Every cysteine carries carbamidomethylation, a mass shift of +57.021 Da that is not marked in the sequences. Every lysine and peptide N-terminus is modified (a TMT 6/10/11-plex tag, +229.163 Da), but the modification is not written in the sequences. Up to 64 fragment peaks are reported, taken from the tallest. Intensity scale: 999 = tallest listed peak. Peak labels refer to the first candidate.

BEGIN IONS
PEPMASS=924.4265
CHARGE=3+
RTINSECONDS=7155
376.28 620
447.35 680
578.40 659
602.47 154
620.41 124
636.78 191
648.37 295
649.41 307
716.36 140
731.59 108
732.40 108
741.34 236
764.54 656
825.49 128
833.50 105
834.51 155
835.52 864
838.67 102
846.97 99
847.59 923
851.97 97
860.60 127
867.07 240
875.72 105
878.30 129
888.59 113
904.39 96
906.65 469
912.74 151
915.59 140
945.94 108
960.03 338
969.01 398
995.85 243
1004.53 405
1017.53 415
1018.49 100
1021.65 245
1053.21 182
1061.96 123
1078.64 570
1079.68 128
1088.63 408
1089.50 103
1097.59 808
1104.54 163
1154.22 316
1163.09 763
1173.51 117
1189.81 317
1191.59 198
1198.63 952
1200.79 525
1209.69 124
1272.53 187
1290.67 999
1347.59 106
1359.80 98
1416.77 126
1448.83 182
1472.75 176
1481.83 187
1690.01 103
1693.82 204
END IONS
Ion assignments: 376.28 y1, 447.35 y2, 578.40 y3, 602.47 b3, 649.41 y4, 716.36 b4, 732.40 y12-18^2, 741.34 y12^2, 764.54 y5, 825.49 y14-18^2, 834.51 y14^2, 835.52 y6, 838.67 b14-18^2, 847.59 b14^2, 867.07 b15-18^2, 878.30 y15^2, 888.59 b6, 960.03 b16-18^2, 969.01 b16^2, 1004.53 b17^2, 1017.53 b7, 1018.49 b7 iso1, 1021.65 y7, 1053.21 b18-18^2, 1061.96 b18^2, 1078.64 y8, 1079.68 y8 iso1, 1088.63 b19-18^2, 1097.59 b19^2, 1104.54 b8, 1154.22 b20-18^2, 1163.09 b20^2, 1173.51 b9-18, 1189.81 b21-18^2, 1191.59 b9, 1198.63 b21^2, 1209.69 y9, 1272.53 b10-18, 1290.67 b10, 1347.59 b11, 1448.83 b12, 1481.83 y12, 1693.82 b14
Candidate: ENENDGESSVGTNMGWADAMAK (99%)
Modifications: only the fixed ones | Chemical formula: C108[13C]8H181N29[15N]2O43S2 | Monoisotopic mass: 2770.2580 Da | Precursor error: -0.1 ppm | Intensity explained: 81% | Cleavages seen: 18 of 21 | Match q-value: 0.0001 | Neutral mass: 2770.258 Da | Order taken from the database: E1-E3, D5-G6

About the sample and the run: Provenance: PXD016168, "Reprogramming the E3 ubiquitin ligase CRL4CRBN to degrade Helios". Biological source: Homo sapiens. The sample: run type: fraction series; strain: Jurkat; material: cells; health: T-cell acute lymphoblastic leukemia cell line; time: 4 hours; tmt channels: vehicle (DMSO) x3, ALV1 1 µM, ALV2 1 µM; fraction: 12. Peptides were generated by digestion with trypsin. Spectra were recorded on Orbitrap Fusion Lumos using CID fragmentation. Expect fragment mass errors of up to 0.5 m/z.